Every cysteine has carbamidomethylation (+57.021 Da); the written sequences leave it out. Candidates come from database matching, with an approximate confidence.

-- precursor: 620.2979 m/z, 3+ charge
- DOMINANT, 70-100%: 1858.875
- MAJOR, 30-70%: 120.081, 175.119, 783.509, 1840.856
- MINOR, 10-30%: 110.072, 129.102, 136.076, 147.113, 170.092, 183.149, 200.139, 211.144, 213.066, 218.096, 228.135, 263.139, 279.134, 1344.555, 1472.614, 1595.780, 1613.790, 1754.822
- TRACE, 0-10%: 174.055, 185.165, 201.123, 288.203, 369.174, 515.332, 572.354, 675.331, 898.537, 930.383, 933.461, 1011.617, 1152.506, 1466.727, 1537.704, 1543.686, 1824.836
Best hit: NMFQSVNVGSLEQVIR with a calcium ion in place of two protons (+37.947 Da); the site is not settled (confidence 40%)
Observed mass: 1857.872 Da
Assignments:
175.119  y1
288.203  y2
515.332  y4
1466.727  y13
1613.790  y14
1344.555  b12
1472.614  b13
1595.780  y14-H2O
218.096  a2
1858.875  parent
120.081  imm. F

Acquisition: Organisms in this study: Spodoptera frugiperda and Trichoplusia ni. The sample: strain: Sf21; material: cells; extract: tryptic peptides, high pH reversed-phase prefractionated; method: MaxQuant Andromeda peak list, HCD FTMS. Enzymatic digestion was performed using trypsin. Where isotope peaks gave a fragment's charge, it was converted to its singly charged m/z.